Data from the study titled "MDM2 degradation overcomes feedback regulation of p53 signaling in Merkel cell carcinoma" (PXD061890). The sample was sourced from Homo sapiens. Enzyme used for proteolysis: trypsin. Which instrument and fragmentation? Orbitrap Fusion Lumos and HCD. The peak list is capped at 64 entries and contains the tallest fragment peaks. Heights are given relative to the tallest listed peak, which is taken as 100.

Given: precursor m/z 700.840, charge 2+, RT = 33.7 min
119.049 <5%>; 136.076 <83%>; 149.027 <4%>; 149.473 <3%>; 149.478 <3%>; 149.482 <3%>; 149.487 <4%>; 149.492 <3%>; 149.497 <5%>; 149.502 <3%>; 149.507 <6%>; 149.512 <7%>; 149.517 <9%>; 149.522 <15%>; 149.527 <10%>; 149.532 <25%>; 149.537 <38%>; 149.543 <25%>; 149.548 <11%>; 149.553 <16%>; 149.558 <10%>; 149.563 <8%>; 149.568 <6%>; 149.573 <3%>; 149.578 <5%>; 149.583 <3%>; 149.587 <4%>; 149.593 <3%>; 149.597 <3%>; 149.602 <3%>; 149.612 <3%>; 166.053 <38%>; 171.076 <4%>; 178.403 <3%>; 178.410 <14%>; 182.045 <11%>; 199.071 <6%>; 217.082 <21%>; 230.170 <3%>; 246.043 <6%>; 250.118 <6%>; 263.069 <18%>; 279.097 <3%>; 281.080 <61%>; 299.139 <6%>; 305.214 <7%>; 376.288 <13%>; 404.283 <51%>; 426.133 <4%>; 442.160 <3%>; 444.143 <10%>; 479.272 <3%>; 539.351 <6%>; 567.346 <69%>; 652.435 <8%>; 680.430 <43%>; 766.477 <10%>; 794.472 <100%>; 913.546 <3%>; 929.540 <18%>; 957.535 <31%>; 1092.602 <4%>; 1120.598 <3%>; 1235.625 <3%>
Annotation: 136.08: immonium Y, 166.05: y1, 217.08: y2-CH4SO, 263.07: y2-H2O, 279.10: YD internal, 281.08: y2, 305.21: tag ion, 376.29: a1, 404.28: b1, 426.13: y3-H2O, 442.16: YYD internal, 444.14: y3, 539.35: a2, 567.35: b2, 652.44: a3, 680.43: b3, 766.48: a4, 794.47: b4, 929.54: a5, 957.54: b5, 1092.60: a6, 1120.60: b6, 1235.63: b7
Candidates, best first:
* (+304.21)-VYINYYDM(+15.99): 99%
Modified residues: a TMTpro tag on the N-terminus and oxidation on M8 | Chemical formula: C59[13C]7H94N10[15N]2O19S | Intensity explained: 66% | Source protein: Macrophage migration inhibitory factor (MIF, P14174) | Residues: 95-102 | Observed mass: 1399.665 Da